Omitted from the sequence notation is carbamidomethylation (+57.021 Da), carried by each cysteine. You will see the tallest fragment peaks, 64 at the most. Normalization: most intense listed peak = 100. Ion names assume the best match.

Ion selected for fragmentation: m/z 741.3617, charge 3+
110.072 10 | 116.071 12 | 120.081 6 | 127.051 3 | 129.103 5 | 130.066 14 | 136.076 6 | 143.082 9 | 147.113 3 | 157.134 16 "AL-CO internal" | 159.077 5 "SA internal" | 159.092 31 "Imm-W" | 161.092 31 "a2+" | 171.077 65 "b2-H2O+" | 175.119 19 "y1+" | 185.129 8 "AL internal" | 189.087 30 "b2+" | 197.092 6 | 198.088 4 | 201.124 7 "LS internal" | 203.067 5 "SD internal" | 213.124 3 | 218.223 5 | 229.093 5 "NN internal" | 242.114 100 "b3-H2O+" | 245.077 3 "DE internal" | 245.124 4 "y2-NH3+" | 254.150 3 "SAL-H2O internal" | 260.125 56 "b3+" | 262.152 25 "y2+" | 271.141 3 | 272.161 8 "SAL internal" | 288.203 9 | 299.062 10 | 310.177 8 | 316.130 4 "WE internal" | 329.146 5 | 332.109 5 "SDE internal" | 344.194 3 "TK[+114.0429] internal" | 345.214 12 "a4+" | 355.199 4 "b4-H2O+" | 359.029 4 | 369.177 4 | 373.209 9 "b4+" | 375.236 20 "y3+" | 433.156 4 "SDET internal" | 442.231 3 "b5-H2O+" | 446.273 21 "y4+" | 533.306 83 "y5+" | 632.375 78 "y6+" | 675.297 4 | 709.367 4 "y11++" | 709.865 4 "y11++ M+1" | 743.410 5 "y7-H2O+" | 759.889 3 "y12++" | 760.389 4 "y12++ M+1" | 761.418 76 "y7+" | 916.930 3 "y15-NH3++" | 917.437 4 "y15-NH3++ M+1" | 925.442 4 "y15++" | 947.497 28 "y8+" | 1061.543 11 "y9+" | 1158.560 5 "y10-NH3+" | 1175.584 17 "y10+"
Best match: TSALSDETK[+114.0429]NNWEVSALSR (firm)
Chemical formula: C92H148N28O36
Theoretical neutral mass: 2221.0611 Da
Precursor error: +1.0 ppm
Matched intensity: 86%
Protein match: DNA-dependent protein kinase catalytic subunit (PRKDC, P78527)
Residues: 802-820
Species: Homo sapiens
Stretches of unproven order: T1-S2, S5-E7

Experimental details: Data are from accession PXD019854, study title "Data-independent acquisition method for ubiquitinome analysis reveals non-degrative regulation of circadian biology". Biological source: Homo sapiens. Recorded for this sample: strain: U2OS; material: cells; treatment: MG132 (proteasome inhibitor); dose: 10 µM; time: 4 h; medium: DMEM with 10% fetal bovine serum; extract: diGly (K-ε-GG) antibody enrichment; fraction: pool P2. The digest was prepared with trypsin. Fragmentation by HCD; spectra measured on Q Exactive.